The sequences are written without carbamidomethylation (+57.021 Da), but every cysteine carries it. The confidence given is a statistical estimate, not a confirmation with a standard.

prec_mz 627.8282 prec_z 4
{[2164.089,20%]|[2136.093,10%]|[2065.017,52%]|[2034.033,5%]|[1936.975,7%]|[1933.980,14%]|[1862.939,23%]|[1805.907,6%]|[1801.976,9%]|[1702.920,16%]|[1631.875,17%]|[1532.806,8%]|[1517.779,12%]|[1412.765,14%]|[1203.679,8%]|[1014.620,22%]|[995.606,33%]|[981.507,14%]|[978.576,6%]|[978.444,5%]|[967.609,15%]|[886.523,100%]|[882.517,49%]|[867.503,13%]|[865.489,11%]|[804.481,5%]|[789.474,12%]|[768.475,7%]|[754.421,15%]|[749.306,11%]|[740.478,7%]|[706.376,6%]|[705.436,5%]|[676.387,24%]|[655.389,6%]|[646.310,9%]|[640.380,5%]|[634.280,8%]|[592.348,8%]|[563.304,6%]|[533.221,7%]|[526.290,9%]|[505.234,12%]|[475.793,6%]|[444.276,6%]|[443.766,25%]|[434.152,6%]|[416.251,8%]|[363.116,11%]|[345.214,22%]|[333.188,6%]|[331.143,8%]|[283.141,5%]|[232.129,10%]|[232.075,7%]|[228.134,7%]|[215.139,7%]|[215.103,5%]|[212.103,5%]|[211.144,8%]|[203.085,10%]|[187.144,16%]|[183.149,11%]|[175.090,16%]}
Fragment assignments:
m/z 232.129: y2 +VN
m/z 345.214: y3 +L
m/z 203.085: b2 +MA
m/z 363.116: b3 +C
m/z 434.152: b4 +A
m/z 533.221: b5 +V
m/z 646.310: b6 +L
m/z 1805.907: b16
m/z 1936.975: b17 +M
m/z 2065.017: b18 +Q
m/z 2164.089: b19 +V
m/z 215.103: y2-NH3
m/z 175.090: a2
m/z 2136.093: a19
m/z 331.143: internal CAV
Match: MACAVLLLDKAPTFHHMQVLVN - 90%
Modifications: only the fixed ones
Monoisotopic mass: 2507.2851 Da
Mass error: -0.6 ppm
Neutral mass: 2507.284 Da
Termini: one end was not made by the enzyme
Order not shown by the fragments: M1-A2, L7-H16, V21-N22

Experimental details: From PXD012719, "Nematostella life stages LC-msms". Species: Nematostella vectensis. Enzyme used for proteolysis: trypsin. Instrument: Q Exactive. Note that fragments of known charge are reported as if singly charged.